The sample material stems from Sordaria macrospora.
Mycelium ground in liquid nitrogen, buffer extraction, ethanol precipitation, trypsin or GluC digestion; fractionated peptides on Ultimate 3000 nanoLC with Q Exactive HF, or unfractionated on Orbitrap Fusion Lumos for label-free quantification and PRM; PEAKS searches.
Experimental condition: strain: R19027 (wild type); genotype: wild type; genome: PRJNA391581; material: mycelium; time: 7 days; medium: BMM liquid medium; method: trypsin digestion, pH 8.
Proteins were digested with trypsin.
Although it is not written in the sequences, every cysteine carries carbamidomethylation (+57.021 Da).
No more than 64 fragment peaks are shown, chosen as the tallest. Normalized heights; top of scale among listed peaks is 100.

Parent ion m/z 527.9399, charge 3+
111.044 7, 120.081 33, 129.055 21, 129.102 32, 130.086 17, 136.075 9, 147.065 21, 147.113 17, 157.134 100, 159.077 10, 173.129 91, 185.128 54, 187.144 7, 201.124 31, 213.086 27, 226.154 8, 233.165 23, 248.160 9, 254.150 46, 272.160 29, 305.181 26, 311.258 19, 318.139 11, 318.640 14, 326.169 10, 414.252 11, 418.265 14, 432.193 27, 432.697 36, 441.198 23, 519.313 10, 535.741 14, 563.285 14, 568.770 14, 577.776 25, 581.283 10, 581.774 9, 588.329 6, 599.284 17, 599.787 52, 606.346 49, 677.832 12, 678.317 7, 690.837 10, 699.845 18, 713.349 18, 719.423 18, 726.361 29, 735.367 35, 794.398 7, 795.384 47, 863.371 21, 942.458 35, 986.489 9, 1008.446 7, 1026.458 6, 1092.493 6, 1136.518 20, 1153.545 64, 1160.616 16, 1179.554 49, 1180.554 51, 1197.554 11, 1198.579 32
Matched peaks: a2 (157.134), b2 (185.128), y11-H2O iso1 (1180.554), y11-H2O (1179.554), y6 (606.346), b3-H2O (254.150), y1-H2O (129.102), y4-NH3 2+ (201.124), b3 (272.160), y3 (305.181), b8 (863.371), y7 (719.423), y11 2+ (599.284), y1-NH3 (130.086), y1 (147.113), y4 (418.265), y11 (1197.554), y5 (519.313), y13-NH3 2+ (690.837), internal-AS (159.077), y2 (248.160), y6-H2O (588.329)
Proposed peptide: IASIPDIDISTIGTK, carrying a calcium ion in place of two protons (+37.947 Da) at an undetermined site, very likely, 90%
Species: Sordaria macrospora